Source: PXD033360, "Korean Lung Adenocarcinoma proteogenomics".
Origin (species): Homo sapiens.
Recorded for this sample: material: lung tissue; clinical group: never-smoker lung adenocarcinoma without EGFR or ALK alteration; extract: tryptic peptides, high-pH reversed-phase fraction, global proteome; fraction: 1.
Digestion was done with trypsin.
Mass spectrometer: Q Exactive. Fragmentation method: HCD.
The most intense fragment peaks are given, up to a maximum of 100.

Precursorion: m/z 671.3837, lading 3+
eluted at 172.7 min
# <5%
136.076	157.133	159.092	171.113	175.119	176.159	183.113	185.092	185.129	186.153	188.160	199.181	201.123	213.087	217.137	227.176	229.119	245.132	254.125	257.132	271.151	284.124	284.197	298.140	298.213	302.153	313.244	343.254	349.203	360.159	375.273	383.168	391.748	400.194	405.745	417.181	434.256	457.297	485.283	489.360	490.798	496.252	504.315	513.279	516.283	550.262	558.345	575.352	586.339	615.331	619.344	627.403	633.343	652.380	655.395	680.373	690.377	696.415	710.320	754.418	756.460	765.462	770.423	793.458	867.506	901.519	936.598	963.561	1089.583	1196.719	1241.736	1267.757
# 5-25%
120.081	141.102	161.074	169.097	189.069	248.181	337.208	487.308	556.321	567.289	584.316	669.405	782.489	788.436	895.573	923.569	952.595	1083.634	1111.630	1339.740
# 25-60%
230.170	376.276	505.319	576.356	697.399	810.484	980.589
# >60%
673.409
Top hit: NRELAILLGMLDPAEK[+229.1629] (0.99)
PTMs: a TMT 6/10/11-plex tag on K16 | Elemental formula: C86[13C]4H155N22[15N]O26S | Calculated mass: 2011.1339 Da | Intensity explained: 89% | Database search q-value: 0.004 | Species: Homo sapiens
Explained peaks: 141.10 int PA-28 | 157.13 int LA-28 | 161.07 int GM-28 | 169.10 int PA | 171.11 int LG | 185.09 int DP-28 | 185.13 int LA | 189.07 int GM | 199.18 int IL-28 | 201.12 int LD-28 | 213.09 int DP | 217.14 int ML-28 | 227.18 int IL | 229.12 int LD | 230.17 cleaved tag | 245.13 int ML | 254.13 b2-17 | 271.15 b2 | 284.12 int DPA | 284.20 int LLG | 298.14 int PAE | 298.21 int LAI | 302.15 int LGM | 337.21 y4^2+ | 349.20 b6^2+ | 360.16 int MLD | 376.28 y1 | 383.17 b3-17 | 400.19 b3 | 405.75 b7^2+ | 417.18 int GMLD | 485.28 a4 | 487.31 y2-18 | 490.80 b9^2+ | 496.25 b4-17 | 505.32 y2 | 513.28 b4 | 556.32 b10^2+ | 558.35 y3-18 | 567.29 b5-17 | 576.36 y3 | 584.32 b5 | 655.40 y4-18 | 669.41 a6 | 673.41 y4 | 680.37 b6-17 | 697.40 b6 | 754.42 b14^2+ | 770.42 y5-18 | 782.49 a7 | 788.44 y5 | 793.46 b7-17 | 810.48 b7 | 895.57 a8 | 901.52 y6 | 923.57 b8 | 952.60 a9 | 963.56 b9-17 | 980.59 b9 | 1083.63 a10 | 1089.58 y8 | 1111.63 b10 | 1339.74 b12